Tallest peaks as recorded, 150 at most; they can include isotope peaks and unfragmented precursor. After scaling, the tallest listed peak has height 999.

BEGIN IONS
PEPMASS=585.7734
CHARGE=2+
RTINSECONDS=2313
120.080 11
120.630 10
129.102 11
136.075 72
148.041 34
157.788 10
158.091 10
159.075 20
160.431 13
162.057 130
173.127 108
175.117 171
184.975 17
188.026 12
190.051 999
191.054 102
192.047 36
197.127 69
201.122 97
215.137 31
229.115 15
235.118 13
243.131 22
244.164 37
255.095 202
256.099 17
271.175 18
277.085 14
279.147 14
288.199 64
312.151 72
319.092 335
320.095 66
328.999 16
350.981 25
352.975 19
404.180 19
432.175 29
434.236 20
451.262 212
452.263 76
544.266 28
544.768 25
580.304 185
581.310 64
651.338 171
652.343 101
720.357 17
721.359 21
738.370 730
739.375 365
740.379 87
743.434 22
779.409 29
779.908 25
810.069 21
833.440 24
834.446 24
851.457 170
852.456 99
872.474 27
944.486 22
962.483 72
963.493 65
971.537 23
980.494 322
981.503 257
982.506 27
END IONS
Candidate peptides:
#1 (carb)-M(ox)ELSAEYLR - 99%
Modified residues: carbamylation on the N-terminus and oxidation on M1; Formula: C49H79N13O18S; Calculated mass: 1169.5387 Da; Precursor error: -5.5 ppm; Protein: BolA-like protein 2 (BOLA2, Q9H3K6); Residues: 1-9; Organism: Homo sapiens; Observed mass: 1169.532 Da
Peak labels: 136.075 = Imm-Y, 158.091 = y1-NH3, 159.075 = internal-SA, 173.127 = internal-LS-CO, 175.117 = y1, 201.122 = internal-LS, 215.137 = internal-EL-CO, 243.131 = internal-EL, 271.175 = y2-NH3, 288.199 = y2, 434.236 = y3-NH3, 451.262 = y3, 452.263 = y3 M+1, 580.304 = y4, 581.310 = y4 M+1, 651.338 = y5, 652.343 = y5 M+1, 720.357 = y6-H2O, 738.370 = y6, 739.375 = y6 M+1, 740.379 = y6 M+2, 833.440 = y7-H2O, 834.446 = y7-H2O M+1, 851.457 = y7, 852.456 = y7 M+1, 962.483 = y8-H2O, 963.493 = y8-H2O M+1, 980.494 = y8, 981.503 = y8 M+1, 982.506 = y8 M+2

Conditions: Biological source: Homo sapiens. Protease used: trypsin. Fragmentation was carried out by HCD.